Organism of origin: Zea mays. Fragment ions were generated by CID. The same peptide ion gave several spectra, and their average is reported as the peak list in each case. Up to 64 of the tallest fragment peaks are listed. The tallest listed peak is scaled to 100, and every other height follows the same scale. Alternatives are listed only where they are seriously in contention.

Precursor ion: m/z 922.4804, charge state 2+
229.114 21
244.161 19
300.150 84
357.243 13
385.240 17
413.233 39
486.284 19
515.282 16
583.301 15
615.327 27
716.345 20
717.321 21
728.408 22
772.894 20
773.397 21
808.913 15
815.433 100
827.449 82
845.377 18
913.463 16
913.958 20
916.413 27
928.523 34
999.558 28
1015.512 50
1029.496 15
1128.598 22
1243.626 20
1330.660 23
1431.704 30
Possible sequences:
1. DLAITSDEALSLEELPK	0.99
Modified residues: none; Elemental formula: C80H134N18O31; Theoretical neutral mass: 1842.9462 Da; Matched intensity: 79%; Bonds covered: 14 of 16; Order taken from the database: D1-L2, P16-K17
Assigned peaks: 244.161: y2 +PK, 357.243: y3 +L, 486.284: y4 +E, 615.327: y5 +E, 728.408: y6 +L, 815.433: y7 +S, 928.523: y8 +L, 999.558: y9 +A, 1128.598: y10 +E, 1243.626: y11 +D, 1330.660: y12 +S, 1431.704: y13 +T, 772.894: y14 2+ +I, 229.114: b2 +DL, 300.150: b3 +A, 413.233: b4 +I, 716.345: b7 +TSD, 845.377: b8 +E, 916.413: b9 +A, 1029.496: b10 +L, 583.301: b6-H2O, 385.240: a4, 913.463: prec-H2O 2+, 913.958: prec-NH3 2+, 773.397: y14 2+ isotope